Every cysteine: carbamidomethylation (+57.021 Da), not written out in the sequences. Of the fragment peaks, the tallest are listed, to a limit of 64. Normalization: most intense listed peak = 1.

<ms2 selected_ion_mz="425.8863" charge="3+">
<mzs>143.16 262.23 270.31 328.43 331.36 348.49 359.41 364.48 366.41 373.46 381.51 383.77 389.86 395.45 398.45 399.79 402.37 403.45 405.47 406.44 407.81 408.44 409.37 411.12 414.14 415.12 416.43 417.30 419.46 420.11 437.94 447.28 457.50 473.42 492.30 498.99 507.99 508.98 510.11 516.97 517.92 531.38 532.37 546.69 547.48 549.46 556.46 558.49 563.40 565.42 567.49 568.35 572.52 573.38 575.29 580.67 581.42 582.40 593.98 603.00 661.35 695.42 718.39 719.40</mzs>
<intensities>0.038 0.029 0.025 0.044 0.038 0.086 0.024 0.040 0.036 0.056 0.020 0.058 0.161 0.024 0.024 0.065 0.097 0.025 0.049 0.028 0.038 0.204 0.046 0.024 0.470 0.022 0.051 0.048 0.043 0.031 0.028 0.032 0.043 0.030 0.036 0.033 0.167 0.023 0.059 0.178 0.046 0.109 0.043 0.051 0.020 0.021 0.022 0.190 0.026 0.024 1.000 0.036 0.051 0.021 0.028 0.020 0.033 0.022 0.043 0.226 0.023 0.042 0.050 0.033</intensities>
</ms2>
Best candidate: AADKETEEAALK
Conf.: almost certain
Also possible: nothing close
Modifications: none; Theoretical neutral mass: 1274.6354 Da; Intensity explained: 36%; Observed mass: 1274.637 Da; Stretches of unproven order: D3-E7, A9-K12
Fragment assignments: 143.16 -> b2; 402.37 -> y4; 403.45 -> y4 iso1; 531.38 -> y5; 532.37 -> y5 iso1; 558.49 -> y10-H2O 2+; 567.49 -> y10 2+; 603.00 -> y11 2+

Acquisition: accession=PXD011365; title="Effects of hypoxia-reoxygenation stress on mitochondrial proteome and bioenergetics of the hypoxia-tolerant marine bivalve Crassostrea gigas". The sample derives from Magallana gigas. Experimental condition: material: gill mitochondria; extract: phosphoprotein-enriched mitochondrial proteins. Protease: trypsin. Fragment masses are of low resolution, good to about 0.5 m/z.